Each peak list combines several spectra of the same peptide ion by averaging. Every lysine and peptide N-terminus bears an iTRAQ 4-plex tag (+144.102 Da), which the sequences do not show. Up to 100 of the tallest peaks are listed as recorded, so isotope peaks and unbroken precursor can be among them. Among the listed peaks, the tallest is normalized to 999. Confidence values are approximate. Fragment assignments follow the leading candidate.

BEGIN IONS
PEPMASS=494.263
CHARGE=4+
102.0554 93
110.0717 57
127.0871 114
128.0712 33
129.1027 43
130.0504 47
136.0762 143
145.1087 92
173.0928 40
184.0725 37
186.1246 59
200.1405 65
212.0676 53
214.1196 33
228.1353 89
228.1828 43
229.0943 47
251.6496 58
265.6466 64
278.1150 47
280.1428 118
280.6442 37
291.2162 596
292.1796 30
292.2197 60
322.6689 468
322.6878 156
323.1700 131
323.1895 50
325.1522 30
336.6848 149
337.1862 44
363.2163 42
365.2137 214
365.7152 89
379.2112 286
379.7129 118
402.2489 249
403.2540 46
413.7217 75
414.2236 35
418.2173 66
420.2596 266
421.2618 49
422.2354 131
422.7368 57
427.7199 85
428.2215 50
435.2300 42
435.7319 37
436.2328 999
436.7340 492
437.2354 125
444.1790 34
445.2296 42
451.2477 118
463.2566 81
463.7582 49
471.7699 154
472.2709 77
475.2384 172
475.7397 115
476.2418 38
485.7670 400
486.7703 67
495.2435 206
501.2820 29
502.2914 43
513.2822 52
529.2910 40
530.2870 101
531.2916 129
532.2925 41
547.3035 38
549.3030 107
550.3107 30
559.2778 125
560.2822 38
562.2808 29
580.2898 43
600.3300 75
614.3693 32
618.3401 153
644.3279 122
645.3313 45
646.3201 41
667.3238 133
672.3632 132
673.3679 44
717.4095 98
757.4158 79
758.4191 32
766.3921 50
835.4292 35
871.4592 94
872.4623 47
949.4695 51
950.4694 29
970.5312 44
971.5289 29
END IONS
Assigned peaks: imm(E) = 102.0554, imm(H) = 110.0717, whole tag = 145.1087, internal-NV-28 = 186.1246, internal-NI-28 = 200.1405, internal-NV = 214.1196, internal-NI = 228.1353, internal-NN = 229.0943, b3^2+ = 265.6466, y1 = 291.2162, b1 = 292.1796, y1 13C = 292.2197, b4^2+ = 322.6689, b4^2+ 13C = 323.1700, b5^2+ = 379.2112, b5^2+ 13C = 379.7129, y2-18 = 402.2489, y2-18 13C = 403.2540, y2 = 420.2596, y2 13C = 421.2618, b6-17^2+ = 427.7199, b6-17^2+ 13C = 428.2215, b6^2+ = 436.2328, b6^2+ 13C = 436.7340, b6^2+ 13C2 = 437.2354, b7^2+ = 485.7670, a3 = 502.2914, b3 = 530.2870, y3-18 = 531.2916, y3-18 13C = 532.2925, y3 = 549.3030, y3 13C = 550.3107, b4 = 644.3279, y4-18 = 645.3313, y4-17 = 646.3201, b5 = 757.4158, b5 13C = 758.4191, b6 = 871.4592, b6 13C = 872.4623, b7 = 970.5312, b7 13C = 971.5289
Peptide call: FTHNINVLNNNEEK
Probability: 99%
PTMs: only the fixed ones; Theoretical neutral mass: 1973.0210 Da; Share of listed intensity explained: 58%; Residues whose order the peaks leave open: T2-H3, L8-N11

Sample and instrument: Sample organism: Plasmodium falciparum. The method of fragmentation was HCD.